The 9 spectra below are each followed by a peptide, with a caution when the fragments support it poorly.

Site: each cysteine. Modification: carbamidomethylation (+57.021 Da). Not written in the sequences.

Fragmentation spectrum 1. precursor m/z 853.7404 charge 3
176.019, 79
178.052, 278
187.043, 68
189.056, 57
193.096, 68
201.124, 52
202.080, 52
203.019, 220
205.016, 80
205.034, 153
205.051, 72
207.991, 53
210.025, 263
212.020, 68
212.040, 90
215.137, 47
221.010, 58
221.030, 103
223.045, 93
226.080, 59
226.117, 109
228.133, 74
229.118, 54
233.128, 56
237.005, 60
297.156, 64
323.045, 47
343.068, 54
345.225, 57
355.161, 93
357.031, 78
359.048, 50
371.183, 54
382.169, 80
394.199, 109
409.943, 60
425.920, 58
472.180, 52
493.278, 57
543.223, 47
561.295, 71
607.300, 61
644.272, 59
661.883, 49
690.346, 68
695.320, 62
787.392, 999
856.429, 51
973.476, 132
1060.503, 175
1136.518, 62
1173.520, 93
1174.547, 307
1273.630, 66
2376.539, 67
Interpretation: MDPQATLTAEDIVNSWPESELGR
Confidence: near certain, 99%
Modified residues: none
Molecular formula: C109H171N29O40S
Mass error: +1.4 ppm
Share of listed intensity explained: 41%
Cleavages seen: 12 of 22
Annotation: 297.16 -> int PQA; 345.23 -> y3; 394.20 -> y7++; 472.18 -> b4; 543.22 -> b5; 561.30 -> y5; 644.27 -> b6; 690.35 -> y6; 787.39 -> y7; 973.48 -> y8; 1060.50 -> y9; 1173.52 -> b11; 1174.55 -> y10; 1273.63 -> y11

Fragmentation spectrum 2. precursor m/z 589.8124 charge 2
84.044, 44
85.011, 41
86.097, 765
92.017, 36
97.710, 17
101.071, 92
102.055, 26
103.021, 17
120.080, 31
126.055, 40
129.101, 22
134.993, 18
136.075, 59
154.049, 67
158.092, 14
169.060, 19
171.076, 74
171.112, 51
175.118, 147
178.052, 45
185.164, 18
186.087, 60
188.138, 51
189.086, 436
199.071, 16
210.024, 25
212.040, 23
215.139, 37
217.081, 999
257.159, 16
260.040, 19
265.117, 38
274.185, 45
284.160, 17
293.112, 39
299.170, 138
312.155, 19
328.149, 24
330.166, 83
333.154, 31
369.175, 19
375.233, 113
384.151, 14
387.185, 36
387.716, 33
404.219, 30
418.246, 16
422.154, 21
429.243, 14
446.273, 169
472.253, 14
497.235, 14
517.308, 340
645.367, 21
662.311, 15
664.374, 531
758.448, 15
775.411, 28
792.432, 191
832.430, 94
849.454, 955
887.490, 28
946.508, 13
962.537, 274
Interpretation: SEIGQFAATVR
Confidence: near certain, 99%
Modified residues: none
Molecular formula: C51H83N15O17
Mass error: +0.9 ppm
Share of listed intensity explained: 86%
Cleavages seen: 9 of 10
Annotation: 84.04 -> imm(E-H2O); 86.10 -> imm(L/I); 101.07 -> imm(Q); 102.06 -> imm(E); 120.08 -> imm(F); 158.09 -> y1-NH3; 171.11 -> int IG; 175.12 -> y1; 186.09 -> int GQ; 189.09 -> a2; 199.07 -> b2-H2O; 217.08 -> b2; 257.16 -> y2-NH3; 274.19 -> y2; 299.17 -> int IGQ; 312.16 -> b3-H2O; 330.17 -> b3; 333.15 -> int GQF; 369.18 -> b4-H2O; 375.23 -> y3; 387.19 -> b4; 387.72 -> y7-H2O++; 429.24 -> y4-NH3; 446.27 -> y4; 497.24 -> b5-H2O; 517.31 -> y5; 662.31 -> b6; 664.37 -> y6; 775.41 -> y7-NH3; 792.43 -> y7; 832.43 -> y8-NH3; 849.45 -> y8; 962.54 -> y9

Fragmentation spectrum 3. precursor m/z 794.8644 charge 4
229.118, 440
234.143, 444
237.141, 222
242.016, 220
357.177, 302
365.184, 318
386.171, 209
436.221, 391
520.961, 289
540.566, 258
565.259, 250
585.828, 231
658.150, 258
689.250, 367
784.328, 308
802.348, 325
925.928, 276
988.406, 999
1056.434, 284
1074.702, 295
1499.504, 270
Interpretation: EVEDSELADVAAVSAGNNHEVGSM[+15.9949]IAEAMSK
Confidence: very likely, 90%
Modified residues: oxidation on M24
Molecular formula: C129H210N36O53S2
Mass error: -0.0 ppm
Share of listed intensity explained: 60%
Cleavages seen: 8 of 30
Annotation: 229.12 -> b2; 234.14 -> y2; 357.18 -> int ADVA; 365.18 -> y3; 436.22 -> y4; 565.26 -> y5; 689.25 -> b6; 784.33 -> b7-H2O; 802.35 -> b7; 988.41 -> b9

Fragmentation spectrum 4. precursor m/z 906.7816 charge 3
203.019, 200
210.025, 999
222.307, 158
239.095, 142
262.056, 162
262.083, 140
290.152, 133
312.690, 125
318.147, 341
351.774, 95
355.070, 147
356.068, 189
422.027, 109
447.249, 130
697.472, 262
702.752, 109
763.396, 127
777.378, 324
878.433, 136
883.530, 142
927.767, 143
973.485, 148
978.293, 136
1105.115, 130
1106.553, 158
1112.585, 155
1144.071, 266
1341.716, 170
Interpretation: M[+15.9949]GINPIMM[+15.9949]SAGELESGNAGEPAKLIR
Confidence: toss-up, 50%
Could also be: M[+15.9949]GINPIM[+15.9949]MSAGELESGNAGEPAKLIR - long shot, 10%
Annotation, assuming the first: 290.15 -> a3; 318.15 -> b3; 697.47 -> y6; 883.53 -> y8; 973.49 -> y19++; 1144.07 -> y22++; 1341.72 -> y13

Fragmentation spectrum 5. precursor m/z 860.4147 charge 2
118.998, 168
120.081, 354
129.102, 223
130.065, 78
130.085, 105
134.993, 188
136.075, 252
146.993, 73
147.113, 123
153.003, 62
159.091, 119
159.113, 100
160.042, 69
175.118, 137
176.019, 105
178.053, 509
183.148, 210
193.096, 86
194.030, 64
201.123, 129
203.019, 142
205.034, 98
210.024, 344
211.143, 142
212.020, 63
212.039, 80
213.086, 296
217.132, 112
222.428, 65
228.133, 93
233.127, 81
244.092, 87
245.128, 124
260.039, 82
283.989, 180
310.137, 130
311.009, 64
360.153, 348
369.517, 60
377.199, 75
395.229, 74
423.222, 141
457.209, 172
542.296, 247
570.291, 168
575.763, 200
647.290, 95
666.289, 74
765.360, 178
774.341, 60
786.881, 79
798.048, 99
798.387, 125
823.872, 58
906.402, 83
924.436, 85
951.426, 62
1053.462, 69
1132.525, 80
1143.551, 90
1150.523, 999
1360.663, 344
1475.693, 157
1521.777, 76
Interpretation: FPDPIPEFAEAETEK
Confidence: very likely, 90%
Modified residues: none
Molecular formula: C79H114N16O27
Mass error: +6.3 ppm
Share of listed intensity explained: 46%
Cleavages seen: 10 of 14
Annotation: 120.08 -> imm(F); 129.10 -> y1-H2O; 130.09 -> y1-NH3; 147.11 -> y1; 217.13 -> a2; 245.13 -> b2; 310.14 -> int PDP; 360.15 -> b3; 377.20 -> y3; 423.22 -> int PDPI; 457.21 -> b4; 542.30 -> a5; 570.29 -> b5; 575.76 -> y10++; 786.88 -> y14++; 924.44 -> y8; 1053.46 -> y9; 1132.53 -> y10-H2O; 1143.55 -> b10; 1150.52 -> y10; 1360.66 -> y12; 1475.69 -> y13

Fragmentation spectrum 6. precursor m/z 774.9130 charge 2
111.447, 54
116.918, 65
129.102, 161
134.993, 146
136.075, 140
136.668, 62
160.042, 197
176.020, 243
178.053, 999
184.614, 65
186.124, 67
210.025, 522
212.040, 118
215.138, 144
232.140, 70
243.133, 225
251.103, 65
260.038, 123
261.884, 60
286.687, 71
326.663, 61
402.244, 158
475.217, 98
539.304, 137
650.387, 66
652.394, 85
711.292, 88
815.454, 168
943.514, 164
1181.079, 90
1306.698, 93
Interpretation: IEYSLQYIHGIGR
Confidence: near certain, 99%
Modified residues: none
Molecular formula: C71H109N19O20
Mass error: +1.2 ppm
Share of listed intensity explained: 31%
Cleavages seen: 7 of 12
Annotation: 136.08 -> imm(Y); 215.14 -> a2; 232.14 -> y2; 243.13 -> b2; 402.24 -> y4; 475.22 -> b4-H2O; 539.30 -> y5; 652.39 -> y6; 815.45 -> y7; 943.51 -> y8; 1306.70 -> y11

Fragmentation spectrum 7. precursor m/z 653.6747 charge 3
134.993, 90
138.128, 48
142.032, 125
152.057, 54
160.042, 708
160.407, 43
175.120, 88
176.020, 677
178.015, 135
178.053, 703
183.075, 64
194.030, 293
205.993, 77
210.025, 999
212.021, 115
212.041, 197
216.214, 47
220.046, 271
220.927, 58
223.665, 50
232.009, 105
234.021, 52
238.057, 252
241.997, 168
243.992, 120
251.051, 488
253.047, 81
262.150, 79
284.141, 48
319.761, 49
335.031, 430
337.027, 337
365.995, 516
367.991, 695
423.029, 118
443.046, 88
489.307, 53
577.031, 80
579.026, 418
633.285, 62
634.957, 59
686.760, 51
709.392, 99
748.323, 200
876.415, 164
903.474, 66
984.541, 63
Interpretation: CKPRDIITVKDEQNSR
Confidence: very likely, 90%
Modified residues: only the fixed ones
Molecular formula: C80H139N27O28S
Mass error: +1.0 ppm
Share of listed intensity explained: 7%
Cleavages seen: 6 of 15
Annotation: 175.12 -> y1; 262.15 -> y2; 633.29 -> y5; 748.32 -> y6; 876.42 -> y7; 984.54 -> b8

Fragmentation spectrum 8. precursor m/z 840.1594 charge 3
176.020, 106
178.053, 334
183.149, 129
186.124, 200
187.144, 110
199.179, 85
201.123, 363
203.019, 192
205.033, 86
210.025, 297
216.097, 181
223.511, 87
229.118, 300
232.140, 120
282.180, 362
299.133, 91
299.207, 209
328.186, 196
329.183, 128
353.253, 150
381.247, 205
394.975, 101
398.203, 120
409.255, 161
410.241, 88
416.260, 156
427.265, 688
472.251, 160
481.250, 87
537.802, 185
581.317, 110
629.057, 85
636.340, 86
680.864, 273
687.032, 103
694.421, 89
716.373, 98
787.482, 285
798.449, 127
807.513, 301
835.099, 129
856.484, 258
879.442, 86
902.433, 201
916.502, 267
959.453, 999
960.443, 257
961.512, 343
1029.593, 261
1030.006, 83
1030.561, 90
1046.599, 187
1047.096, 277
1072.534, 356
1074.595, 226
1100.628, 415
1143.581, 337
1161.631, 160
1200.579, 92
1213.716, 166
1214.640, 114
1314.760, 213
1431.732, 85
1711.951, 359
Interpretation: IGKQPIAVPSNVTIALEGQDLKVK
Confidence: very likely, 90%
Modified residues: none
Molecular formula: C113H196N30O34
Mass error: +1.3 ppm
Share of listed intensity explained: 35%
Cleavages seen: 8 of 23
Annotation: 282.18 -> b3-NH3; 299.13 -> int PSN; 299.21 -> b3; 381.25 -> int PIAV; 398.20 -> int VPSN; 409.26 -> b4-H2O; 410.24 -> b4-NH3; 427.27 -> b4; 807.51 -> b8; 856.48 -> y16++; 916.50 -> y8; 1029.59 -> y9; 1046.60 -> y20++; 1047.10 -> y20++ isotope; 1100.63 -> y10; 1213.72 -> y11; 1314.76 -> y12; 1711.95 -> y16

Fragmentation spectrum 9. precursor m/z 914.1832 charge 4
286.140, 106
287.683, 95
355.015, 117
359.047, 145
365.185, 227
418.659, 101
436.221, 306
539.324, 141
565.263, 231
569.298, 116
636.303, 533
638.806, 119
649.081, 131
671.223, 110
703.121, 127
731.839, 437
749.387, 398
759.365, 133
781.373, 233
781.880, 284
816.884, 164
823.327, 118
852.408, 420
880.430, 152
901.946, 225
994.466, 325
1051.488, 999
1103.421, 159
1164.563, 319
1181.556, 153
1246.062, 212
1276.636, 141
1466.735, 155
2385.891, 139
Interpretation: KMSKEVEDSELADVAAVSAGNNDEIGNMIAEAMSK
Confidence: very likely, 90%
Modified residues: none
Molecular formula: C149H249N41O59S3
Mass error: +3.6 ppm
Share of listed intensity explained: 70%
Cleavages seen: 15 of 34
Annotation: 286.14 -> int ADV; 365.19 -> y3; 436.22 -> y4; 565.26 -> y5; 636.30 -> y6; 638.81 -> b11++; 731.84 -> b13++; 749.39 -> y7; 781.37 -> b14++; 781.88 -> b14++ isotope; 816.88 -> b15++; 852.41 -> b16++; 880.43 -> y8; 901.95 -> b17++; 994.47 -> y9; 1051.49 -> y10; 1164.56 -> y11

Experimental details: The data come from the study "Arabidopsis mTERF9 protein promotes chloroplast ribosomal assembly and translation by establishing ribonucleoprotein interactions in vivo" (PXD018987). This one is from Arabidopsis thaliana. Digestion: trypsin. These spectra were measured on Q Exactive.